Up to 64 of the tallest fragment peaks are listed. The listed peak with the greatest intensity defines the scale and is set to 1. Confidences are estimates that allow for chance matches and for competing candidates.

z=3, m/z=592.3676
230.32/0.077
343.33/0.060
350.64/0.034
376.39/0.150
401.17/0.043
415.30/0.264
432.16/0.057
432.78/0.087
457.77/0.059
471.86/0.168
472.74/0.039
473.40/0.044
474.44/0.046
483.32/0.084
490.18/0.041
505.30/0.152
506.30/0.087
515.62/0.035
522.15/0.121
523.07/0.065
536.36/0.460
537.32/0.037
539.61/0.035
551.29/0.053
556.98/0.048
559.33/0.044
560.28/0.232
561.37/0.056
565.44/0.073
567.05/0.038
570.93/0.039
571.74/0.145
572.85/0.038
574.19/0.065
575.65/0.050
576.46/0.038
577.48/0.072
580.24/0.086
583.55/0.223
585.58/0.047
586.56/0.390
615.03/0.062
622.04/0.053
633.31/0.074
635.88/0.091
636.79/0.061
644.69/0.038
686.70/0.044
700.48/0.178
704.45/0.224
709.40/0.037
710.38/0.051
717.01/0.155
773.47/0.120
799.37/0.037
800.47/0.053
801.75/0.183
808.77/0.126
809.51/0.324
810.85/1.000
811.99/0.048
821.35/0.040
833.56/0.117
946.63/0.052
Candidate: [+229.1629]-IK[+229.1629]ELEAQEK[+229.1629] [99%]
Modified residues: a TMT 6/10/11-plex tag on the N-terminus, a TMT 6/10/11-plex tag on K2 and a TMT 6/10/11-plex tag on K9
Calculated mass: 1774.0809 Da
Precursor error: +0.0 ppm
Cleavages seen: 7 of 8
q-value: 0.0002
Precursor neutral mass: 1774.081 Da
Residues the ladder does not order: K2-E3
Labelled peaks: 376.39: y1+, 505.30: y2+, 633.31: y3+, 704.45: y4+, 833.56: y5+, 946.63: y6+, 717.01: y8++, 343.33: b1+, 415.30: b3++, 471.86: b4++, 536.36: b5++, 571.74: b6++, 635.88: b7++, 700.48: b2+ or b8++, 586.56: parent-H2O+++

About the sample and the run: Taxon: Paratrimastix pyriformis. The sample: material: cells; tmt channels: differential centrifugation subcellular fractions (LOPIT). The enzyme used for digestion was trypsin. Which instrument and fragmentation? Orbitrap Fusion and CID. Low-resolution MS/MS; allow 0.5 m/z on fragment masses.